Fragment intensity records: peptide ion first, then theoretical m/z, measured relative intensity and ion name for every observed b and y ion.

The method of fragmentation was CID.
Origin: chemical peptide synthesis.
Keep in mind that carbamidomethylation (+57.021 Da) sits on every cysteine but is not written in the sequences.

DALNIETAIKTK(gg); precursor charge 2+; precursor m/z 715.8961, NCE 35
(261.156,130) [y1]  (300.155,80) [b3]  (362.203,310) [y2]  (414.198,240) [b4]
(452.759,20) [y7^2]  (490.298,999) [y3]  (509.301,30) [y8^2]  (527.282,330) [b5]
(566.322,90) [y9^2]  (585.822,50) [b11^2]  (603.382,539) [y4]  (622.864,170) [y10^2]
(656.325,140) [b6]  (674.420,360) [y5]  (757.373,110) [b7]  (775.467,589) [y6]
(828.410,280) [b8]  (904.510,959) [y7]  (941.494,350) [b9]  (1017.594,270) [y8]
(1069.589,20) [b10]  (1131.637,150) [y9]  (1170.636,140) [b11]

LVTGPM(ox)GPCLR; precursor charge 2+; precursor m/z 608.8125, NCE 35
(213.160,50) [b2]  (288.203,10) [y2]  (314.207,40) [b3]  (371.229,20) [b4]
(423.702,120) [y7^2]  (452.212,120) [y8^2]  (502.736,999) [y9^2]  (545.286,60) [y4]
(552.270,50) [y10^2]  (602.308,70) [y5]  (672.339,30) [b7]  (846.396,90) [y7]
(903.418,130) [y8]  (1004.465,140) [y9]  (1042.506,20) [b10]

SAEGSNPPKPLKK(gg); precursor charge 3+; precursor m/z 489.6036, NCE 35
(159.076,100) [b2]  (261.156,10) [y1]  (288.119,40) [b3]  (461.298,70) [y7^2]
(483.238,60) [b10^2]  (518.319,10) [y8^2]  (561.835,50) [y9^2]  (590.346,440) [y10^2]
(599.388,10) [y4]  (603.828,20) [b12^2]  (654.867,999) [y11^2]  (690.386,10) [y12^2]

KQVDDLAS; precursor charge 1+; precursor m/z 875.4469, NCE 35
(257.161,10) [b2]  (356.229,20) [b3]  (471.256,270) [b4]  (586.283,260) [b5]
(619.293,10) [y6]  (699.367,539) [b6]  (747.352,80) [y7]  (770.404,999) [b7]

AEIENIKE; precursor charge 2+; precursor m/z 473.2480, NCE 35
(148.060,100) [y1]  (201.087,430) [b2]  (276.155,210) [y2]  (314.171,100) [b3]
(373.208,150) [y6^2]  (389.239,60) [y3]  (399.721,50) [b7^2]  (437.729,30) [y7^2]
(443.214,80) [b4]  (503.282,150) [y4]  (557.257,30) [b5]  (632.325,420) [y5]
(670.341,330) [b6]  (745.409,999) [y6]  (798.436,160) [b7]  (874.452,10) [y7]

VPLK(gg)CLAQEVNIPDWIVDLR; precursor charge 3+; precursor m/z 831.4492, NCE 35
(288.203,50) [y2]  (310.213,20) [b3]  (403.230,20) [y3]  (502.298,30) [y4]
(507.274,150) [y8^2]  (512.784,10) [b8^2]  (552.350,10) [b4]  (563.816,30) [y9^2]
(577.305,30) [b9^2]  (615.382,40) [y5]  (626.840,90) [b10^2]  (670.372,20) [y11^2]
(683.861,210) [b11^2]  (740.403,500) [b12^2]  (788.929,20) [b13^2]  (798.923,10) [y13^2]
(801.462,50) [y6]  (896.502,30) [b7]  (916.489,30) [y7]  (939.483,30) [b15^2]
(996.025,10) [b16^2]  (1013.541,999) [y8]  (1024.561,30) [b8]  (1103.072,20) [b18^2]
(1126.625,50) [y9]  (1153.603,30) [b9]  (1159.614,10) [b19^2]  (1240.668,110) [y10]
(1252.672,20) [b10]  (1339.737,10) [y11]  (1366.715,10) [b11]  (1479.799,50) [b12]